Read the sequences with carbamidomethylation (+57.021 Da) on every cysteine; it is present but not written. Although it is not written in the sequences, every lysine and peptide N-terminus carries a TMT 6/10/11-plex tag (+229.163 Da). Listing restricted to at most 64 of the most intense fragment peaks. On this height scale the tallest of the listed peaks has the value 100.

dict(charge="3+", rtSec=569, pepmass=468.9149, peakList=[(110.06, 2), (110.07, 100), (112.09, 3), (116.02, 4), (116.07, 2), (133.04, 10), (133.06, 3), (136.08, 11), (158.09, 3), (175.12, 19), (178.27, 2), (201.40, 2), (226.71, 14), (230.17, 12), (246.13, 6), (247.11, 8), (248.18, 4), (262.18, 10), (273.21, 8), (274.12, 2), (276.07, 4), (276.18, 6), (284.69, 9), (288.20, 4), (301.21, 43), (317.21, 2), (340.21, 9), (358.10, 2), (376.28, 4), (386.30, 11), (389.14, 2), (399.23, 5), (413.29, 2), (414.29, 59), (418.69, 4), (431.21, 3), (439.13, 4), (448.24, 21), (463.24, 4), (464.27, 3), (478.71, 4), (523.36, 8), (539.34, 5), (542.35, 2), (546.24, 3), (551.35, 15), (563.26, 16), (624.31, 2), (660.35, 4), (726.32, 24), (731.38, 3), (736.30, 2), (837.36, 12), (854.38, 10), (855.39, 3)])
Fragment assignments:
* 175.12 = y1
* 288.20 = y2
* 448.24 = y3
* 563.26 = y4
* 726.32 = y5
* 854.38 = y6
* 301.21 = b1
* 414.29 = b2
* 551.35 = b3
* 276.18 = b3²⁺
* 340.21 = b4²⁺
* 158.09 = y1-NH3
* 431.21 = y3-NH3
* 546.24 = y4-NH3
* 837.36 = y6-NH3
* 418.69 = y6-H2O²⁺
* 273.21 = a1
* 386.30 = a2
* 523.36 = a3
* 463.24 = p-NH3³⁺
* 246.13 = int CL-CO
* 274.12 = int CL
* 276.07 = int DC
* 389.14 = int DCL
* 439.13 = int YDC
* 110.07 = imm(H)
* 112.09 = imm(R-NH3)
* 133.04 = imm(C(cam))
* 136.08 = imm(Y)
* 230.17 = intact tag
* 855.39 = y6 iso1
Candidate sequences: {"ALHQYDCLR": 0.90}
PTMs: only the fixed ones
Calculated monoisotopic mass: 1403.7183 Da
Precursor mass error: +3.3 ppm
Share of listed intensity explained: 81%
Bond coverage: 8 of 8
Neutral mass: 1403.723 Da
Order not fixed by the main ion series: none

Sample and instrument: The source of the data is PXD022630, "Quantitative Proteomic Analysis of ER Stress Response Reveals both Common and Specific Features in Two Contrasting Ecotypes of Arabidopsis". The sample is from Arabidopsis thaliana. The sample: material: whole seedlings. The digesting enzyme was trypsin. The fragmentation method was HCD, and the measurements were made on Q Exactive.